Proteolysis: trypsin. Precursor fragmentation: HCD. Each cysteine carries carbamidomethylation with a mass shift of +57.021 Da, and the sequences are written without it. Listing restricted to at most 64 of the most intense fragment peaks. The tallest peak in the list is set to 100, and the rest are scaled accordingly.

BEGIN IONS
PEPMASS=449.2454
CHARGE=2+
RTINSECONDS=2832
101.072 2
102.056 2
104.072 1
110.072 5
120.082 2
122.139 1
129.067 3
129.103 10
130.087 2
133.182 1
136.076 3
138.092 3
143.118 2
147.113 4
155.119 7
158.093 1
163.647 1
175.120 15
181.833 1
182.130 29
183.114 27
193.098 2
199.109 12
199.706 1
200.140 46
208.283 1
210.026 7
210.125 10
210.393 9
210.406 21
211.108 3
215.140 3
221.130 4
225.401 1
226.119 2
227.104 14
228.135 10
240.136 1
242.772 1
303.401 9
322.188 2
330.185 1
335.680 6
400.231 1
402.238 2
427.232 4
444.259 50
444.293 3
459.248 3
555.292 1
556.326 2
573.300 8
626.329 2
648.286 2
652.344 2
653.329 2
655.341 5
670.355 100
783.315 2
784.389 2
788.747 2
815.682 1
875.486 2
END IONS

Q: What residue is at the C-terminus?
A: Residue: arginine (R).

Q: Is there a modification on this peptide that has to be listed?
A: None.

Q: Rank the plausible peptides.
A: QVPEPTAR
Match confidence: 95%
Next best: nothing close

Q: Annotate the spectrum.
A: y(6) at 670.355 | y(4) at 444.259 | a(2) at 200.140 | y(1) at 175.120 | internal-PE at 227.104 | internal-PT at 199.109 | b(2)-H2O at 210.125 | b(2) at 228.135 | y(5) at 573.300 | y(6)++ at 335.680 | y(4)-NH3 at 427.232 | b(2)-NH3 at 211.108 | y(6)-H2O at 652.344 | a(1) at 101.072 | imm. E at 102.056 | y(6)-NH3 at 653.329 | y(5)-H2O at 555.292 | y(1)-NH3 at 158.093

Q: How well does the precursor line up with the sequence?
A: Theoretical m/z 449.2431; mass error +5.2 ppm.